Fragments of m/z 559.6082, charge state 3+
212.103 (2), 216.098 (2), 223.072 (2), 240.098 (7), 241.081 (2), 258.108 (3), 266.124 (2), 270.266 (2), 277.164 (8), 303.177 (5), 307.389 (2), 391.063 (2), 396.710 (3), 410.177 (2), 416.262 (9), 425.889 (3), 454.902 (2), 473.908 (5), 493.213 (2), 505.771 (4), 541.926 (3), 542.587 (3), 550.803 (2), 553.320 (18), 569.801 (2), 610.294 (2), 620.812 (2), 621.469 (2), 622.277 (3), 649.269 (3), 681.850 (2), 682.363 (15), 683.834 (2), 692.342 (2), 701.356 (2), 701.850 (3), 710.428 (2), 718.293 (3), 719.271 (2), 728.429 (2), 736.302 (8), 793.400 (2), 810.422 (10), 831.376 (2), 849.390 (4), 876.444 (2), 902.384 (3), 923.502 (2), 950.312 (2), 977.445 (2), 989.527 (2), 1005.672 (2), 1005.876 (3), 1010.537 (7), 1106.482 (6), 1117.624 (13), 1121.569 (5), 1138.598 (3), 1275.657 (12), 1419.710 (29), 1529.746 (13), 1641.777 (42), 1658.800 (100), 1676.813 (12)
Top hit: EQGSHQSLQEHLQR
Match confidence: 99%
Modifications: none
Calculated mass: 1675.8026 Da
Error: +0.1 ppm
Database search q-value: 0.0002
Protein: Serine/threonine-protein kinase CBK1 (CBK1, P53894)
Species: Saccharomyces cerevisiae
Measured neutral mass: 1675.803 Da
Order not shown by the fragments: E1-Q2, Q13-R14
Ion assignments:
* 303.177 = y2
* 416.262 = y3
* 553.320 = y4
* 277.164 = y4(2+)
* 682.363 = y5
* 810.422 = y6
* 923.502 = y7
* 1010.537 = y8
* 505.771 = y8(2+)
* 1138.598 = y9
* 569.801 = y9(2+)
* 1275.657 = y10
* 681.850 = y11(2+)
* 454.902 = y11(3+)
* 1419.710 = y12
* 473.908 = y12(3+)
* 258.108 = b2
* 793.400 = y6-NH3
* 396.710 = y6-H2O(2+)
* 1121.569 = y9-NH3
* 701.356 = y12-H2O(2+)
* 701.850 = y12-NH3(2+)
* 1529.746 = y13-H2O
* 240.098 = b2-H2O
* 241.081 = b2-NH3
* 649.269 = b6-H2O
* 736.302 = b7-H2O
* 849.390 = b8-H2O
* 977.445 = b9-H2O
* 1106.482 = b10-H2O
* 622.277 = b11-H2O(2+)
* 1676.813 = precursor
* 216.098 = int. QS
* 266.124 = int. HQ
* 410.177 = int. QGSH

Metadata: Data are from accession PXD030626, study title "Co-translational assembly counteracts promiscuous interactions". Sample species: Saccharomyces cerevisiae. Sample details: material: affinity pull-down eluate. Proteins were cut into peptides with trypsin. The mass spectrometer used for acquisition was Orbitrap Fusion Lumos. Multiply charged fragments may be listed at their singly charged m/z, since the data were charge-deconvoluted.